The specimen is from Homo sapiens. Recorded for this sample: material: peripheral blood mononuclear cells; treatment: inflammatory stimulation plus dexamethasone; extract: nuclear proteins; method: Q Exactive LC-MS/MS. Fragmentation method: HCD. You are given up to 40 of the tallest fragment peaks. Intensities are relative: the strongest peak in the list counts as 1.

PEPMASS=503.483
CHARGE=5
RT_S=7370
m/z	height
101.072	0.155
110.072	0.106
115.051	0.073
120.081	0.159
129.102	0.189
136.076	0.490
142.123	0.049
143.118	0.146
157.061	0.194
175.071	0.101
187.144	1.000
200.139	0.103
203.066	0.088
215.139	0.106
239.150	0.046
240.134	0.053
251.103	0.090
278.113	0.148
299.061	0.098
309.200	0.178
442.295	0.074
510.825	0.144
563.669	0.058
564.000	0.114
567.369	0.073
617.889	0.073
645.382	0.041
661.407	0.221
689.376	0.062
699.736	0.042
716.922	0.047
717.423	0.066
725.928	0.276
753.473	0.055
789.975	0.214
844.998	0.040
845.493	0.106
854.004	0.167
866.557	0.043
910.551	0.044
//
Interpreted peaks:
* 187.144 = a(2)
* 136.076 = immonium Y
* 725.928 = y(13) 2+
* 661.407 = y(12) 2+
* 789.975 = y(14) 2+
* 854.004 = y(15) 2+
* 101.072 = immonium Q
* 278.113 = int YN
* 510.825 = y(9) 2+
* 110.072 = immonium H
* 845.493 = y(15)-NH3 2+
* 215.139 = b(2)
* 175.071 = int SD-CO
* 203.066 = int SD
* 442.295 = y(8) 2+
* 617.889 = y(11) 2+
* 115.051 = y(2)-H2O
* 567.369 = y(10) 2+
* 717.423 = y(13)-H2O 2+ isotope
* 753.473 = y(7)-NH3
* 716.922 = y(13)-H2O 2+
* 910.551 = y(16) 2+
* 866.557 = y(8)-NH3
* 699.736 = y(18) 3+
* 645.382 = y(17) 3+
* 844.998 = y(15)-H2O 2+
Ranking:
#1 TLSDYNIQKESTLHLVLRLRGG (99%)
Intensity explained: 72%
Cleavages seen: 12 of 21
Order taken from the database: T1-L2, S3-D4, L15-G22